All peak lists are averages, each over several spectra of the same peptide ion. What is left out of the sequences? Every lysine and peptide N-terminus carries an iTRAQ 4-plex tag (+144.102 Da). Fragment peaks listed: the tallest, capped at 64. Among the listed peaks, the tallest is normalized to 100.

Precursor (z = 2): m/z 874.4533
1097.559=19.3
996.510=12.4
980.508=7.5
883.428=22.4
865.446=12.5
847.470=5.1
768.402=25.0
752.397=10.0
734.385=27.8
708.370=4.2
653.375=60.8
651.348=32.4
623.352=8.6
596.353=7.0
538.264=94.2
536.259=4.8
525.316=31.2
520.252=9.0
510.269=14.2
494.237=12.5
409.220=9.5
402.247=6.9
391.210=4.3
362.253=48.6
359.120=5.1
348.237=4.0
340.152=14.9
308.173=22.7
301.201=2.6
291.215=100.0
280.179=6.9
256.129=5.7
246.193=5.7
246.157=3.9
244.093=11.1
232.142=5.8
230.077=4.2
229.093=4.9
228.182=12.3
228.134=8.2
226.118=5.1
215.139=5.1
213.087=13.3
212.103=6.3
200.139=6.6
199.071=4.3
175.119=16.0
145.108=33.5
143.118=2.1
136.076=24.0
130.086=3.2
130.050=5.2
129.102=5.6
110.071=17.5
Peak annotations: 291.215 [y1] | 538.264 [b3] | 653.375 [y5] | 362.253 [y2] | 145.108 [tag ion] | 651.348 [b4] | 525.316 [y3] | 734.385 [b5-18] | 768.402 [y6] | 136.076 [imm(Y)] | 308.173 [b1] | 883.428 [y7] | 1097.559 [y9] | 510.269 [a3] | 996.510 [y8] | 244.093 [int. DGA] | 752.397 [b5] | 409.220 [b2] | 520.252 [b3-18] | 623.352 [a4] | 980.508 [b7] | 596.353 [y4] | 280.179 [a1] | 847.470 [b6-18] | 215.139 [int. IT] | 359.120 [int. DDGA] | 391.210 [b2-18]
ID: YTEITIDDGAYAK
Match probability: 99%
Other possibilities: n/a
Calculated mass: 1746.8920 Da | Cleavages seen: 12 of 12 | Residues whose order the peaks leave open: none

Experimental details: The biological material was derived from Plasmodium falciparum. Fragmentation was done with HCD.